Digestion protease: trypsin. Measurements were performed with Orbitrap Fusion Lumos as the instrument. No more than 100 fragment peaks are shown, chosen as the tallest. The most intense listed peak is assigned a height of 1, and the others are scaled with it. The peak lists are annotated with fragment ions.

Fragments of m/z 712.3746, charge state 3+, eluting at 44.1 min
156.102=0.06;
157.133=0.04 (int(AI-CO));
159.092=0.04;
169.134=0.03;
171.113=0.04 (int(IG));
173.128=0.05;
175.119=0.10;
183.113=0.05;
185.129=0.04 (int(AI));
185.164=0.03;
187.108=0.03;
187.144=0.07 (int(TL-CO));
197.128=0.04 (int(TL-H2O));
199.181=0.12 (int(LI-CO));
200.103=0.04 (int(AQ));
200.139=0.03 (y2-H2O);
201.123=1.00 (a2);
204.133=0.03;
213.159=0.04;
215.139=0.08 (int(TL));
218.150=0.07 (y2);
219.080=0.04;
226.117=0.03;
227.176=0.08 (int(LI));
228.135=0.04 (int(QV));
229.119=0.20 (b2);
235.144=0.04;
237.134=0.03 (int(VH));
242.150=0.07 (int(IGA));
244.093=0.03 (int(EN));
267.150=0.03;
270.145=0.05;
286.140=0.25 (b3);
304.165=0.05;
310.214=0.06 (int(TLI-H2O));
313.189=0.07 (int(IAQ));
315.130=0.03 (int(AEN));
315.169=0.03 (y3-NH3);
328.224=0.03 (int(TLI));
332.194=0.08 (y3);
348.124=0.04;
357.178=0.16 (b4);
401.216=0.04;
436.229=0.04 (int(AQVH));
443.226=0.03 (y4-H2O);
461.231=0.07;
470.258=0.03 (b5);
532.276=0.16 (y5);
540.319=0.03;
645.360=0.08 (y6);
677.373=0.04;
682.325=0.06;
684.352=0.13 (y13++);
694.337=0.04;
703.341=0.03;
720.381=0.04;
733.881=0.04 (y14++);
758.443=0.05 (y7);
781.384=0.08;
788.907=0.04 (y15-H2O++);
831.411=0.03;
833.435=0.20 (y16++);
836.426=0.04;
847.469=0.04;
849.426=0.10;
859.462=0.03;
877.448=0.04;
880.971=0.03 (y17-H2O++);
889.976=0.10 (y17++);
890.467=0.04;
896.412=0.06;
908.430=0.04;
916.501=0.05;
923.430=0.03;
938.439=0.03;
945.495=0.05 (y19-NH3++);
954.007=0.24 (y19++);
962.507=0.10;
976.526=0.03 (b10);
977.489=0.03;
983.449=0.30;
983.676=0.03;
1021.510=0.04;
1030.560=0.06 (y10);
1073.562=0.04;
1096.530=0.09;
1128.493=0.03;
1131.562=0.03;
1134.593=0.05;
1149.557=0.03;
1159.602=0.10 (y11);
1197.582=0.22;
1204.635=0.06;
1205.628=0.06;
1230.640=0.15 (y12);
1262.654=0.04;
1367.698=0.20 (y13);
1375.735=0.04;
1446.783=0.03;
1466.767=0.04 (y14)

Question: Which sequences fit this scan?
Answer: DIGAIAQVHAENGTLIAENAK
Match confidence: 99%

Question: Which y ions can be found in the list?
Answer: y2, y3, y5, y6, y7, y10, y11, y12, y13, y14, y16, y17 and y19.

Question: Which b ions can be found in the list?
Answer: b2, b3, b4, b5 and b10.